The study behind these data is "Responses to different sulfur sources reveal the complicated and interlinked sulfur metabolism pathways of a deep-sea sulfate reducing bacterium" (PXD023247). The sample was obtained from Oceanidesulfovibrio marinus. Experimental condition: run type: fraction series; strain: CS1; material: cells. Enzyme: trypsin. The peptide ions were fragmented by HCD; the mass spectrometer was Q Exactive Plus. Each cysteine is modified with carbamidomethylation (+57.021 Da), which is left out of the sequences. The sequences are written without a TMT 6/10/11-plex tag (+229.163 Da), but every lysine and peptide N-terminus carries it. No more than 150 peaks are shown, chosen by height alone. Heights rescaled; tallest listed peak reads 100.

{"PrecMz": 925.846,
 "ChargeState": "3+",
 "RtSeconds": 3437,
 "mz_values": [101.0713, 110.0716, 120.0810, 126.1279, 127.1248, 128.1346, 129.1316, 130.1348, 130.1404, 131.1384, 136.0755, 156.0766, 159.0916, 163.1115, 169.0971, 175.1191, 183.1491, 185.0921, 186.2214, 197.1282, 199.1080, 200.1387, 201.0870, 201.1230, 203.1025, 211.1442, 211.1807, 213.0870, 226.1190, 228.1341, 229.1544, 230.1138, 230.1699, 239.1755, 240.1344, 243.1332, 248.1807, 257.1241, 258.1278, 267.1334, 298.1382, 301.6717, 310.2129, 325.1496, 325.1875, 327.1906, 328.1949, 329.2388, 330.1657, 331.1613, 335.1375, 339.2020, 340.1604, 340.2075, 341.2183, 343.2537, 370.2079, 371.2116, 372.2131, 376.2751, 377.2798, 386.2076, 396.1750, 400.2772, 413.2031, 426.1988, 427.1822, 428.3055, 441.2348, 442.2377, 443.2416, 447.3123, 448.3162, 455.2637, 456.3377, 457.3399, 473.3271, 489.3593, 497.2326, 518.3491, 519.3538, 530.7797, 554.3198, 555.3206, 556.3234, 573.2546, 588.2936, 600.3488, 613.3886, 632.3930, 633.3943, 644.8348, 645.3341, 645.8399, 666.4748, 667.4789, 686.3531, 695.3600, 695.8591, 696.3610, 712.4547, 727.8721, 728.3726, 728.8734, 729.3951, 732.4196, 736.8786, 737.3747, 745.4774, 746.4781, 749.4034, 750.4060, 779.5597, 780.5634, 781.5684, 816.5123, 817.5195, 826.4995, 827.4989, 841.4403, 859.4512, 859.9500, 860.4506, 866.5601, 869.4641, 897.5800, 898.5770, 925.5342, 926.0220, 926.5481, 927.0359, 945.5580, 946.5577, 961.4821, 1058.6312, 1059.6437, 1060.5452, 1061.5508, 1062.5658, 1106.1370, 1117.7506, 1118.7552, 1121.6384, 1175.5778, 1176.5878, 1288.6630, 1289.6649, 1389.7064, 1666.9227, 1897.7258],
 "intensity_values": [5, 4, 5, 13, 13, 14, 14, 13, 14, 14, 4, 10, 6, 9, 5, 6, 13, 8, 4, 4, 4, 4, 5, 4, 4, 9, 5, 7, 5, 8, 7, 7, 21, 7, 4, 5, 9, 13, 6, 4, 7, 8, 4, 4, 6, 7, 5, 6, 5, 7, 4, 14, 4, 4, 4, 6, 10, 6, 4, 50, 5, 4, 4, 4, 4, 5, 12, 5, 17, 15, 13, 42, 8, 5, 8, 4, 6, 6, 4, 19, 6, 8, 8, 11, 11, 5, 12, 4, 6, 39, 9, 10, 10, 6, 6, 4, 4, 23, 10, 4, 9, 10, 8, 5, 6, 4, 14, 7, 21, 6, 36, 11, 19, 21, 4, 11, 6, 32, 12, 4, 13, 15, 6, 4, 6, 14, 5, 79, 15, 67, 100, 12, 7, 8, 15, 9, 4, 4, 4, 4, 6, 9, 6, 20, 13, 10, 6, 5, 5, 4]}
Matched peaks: 376.2751 = y1 +K, 447.3123 = y2 +A, 518.3491 = y3 +A, 632.3930 = y4 +N, 745.4774 = y5 +L, 816.5123 = y6 +A, 945.5580 = y7 +E, 1058.6312 = y8 +I, 400.2772 = b2 +AV, 749.4034 = b5 +SFD, 961.4821 = b7 +PD, 1060.5452 = b8 +V, 1175.5778 = b9 +D, 1288.6630 = b10 +I, 1389.7064 = b11 +T, 257.1241 = internal-NAA, 330.1657 = internal-DIT, 331.1613 = internal-TTQ, 341.2183 = internal-QVI, 370.2079 = internal-ALNA, 427.1822 = internal-DPDV, 101.0713 = Q immonium, 120.0810 = F immonium, 230.1699 = tag ion, 126.1279 = reporter ion, 127.1248 = reporter ion, 128.1346 = reporter ion, 129.1316 = reporter ion, 130.1348 = reporter ion, 130.1404 = reporter ion, 131.1384 = reporter ion, 377.2798 = y1 13C, 448.3162 = y2 13C, 519.3538 = y3 13C, 633.3943 = y4 13C, 746.4781 = y5 13C, 750.4060 = b5 13C, 817.5195 = y6 13C, 946.5577 = y7 13C, 1059.6437 = y8 13C, 1061.5508 = b8 13C, 1176.5878 = b9 13C, 1289.6649 = b10 13C
Likeliest peptide: AVSFDPDVDITTQVIEALNAAK
ID confidence: 0.99
Could also be: none found
Modifications: only the fixed ones | Molecular formula: C118[13C]8H205N27[15N]2O40 | Monoisotopic mass: 2774.5108 Da | Matched intensity: 36% | Bond coverage: 15 of 21 | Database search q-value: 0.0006 | Neutral mass: 2774.516 Da | Cleavage: one end was not made by the enzyme | Order taken from the database: A1-V2, S3-D5, P6-D7, T12-V14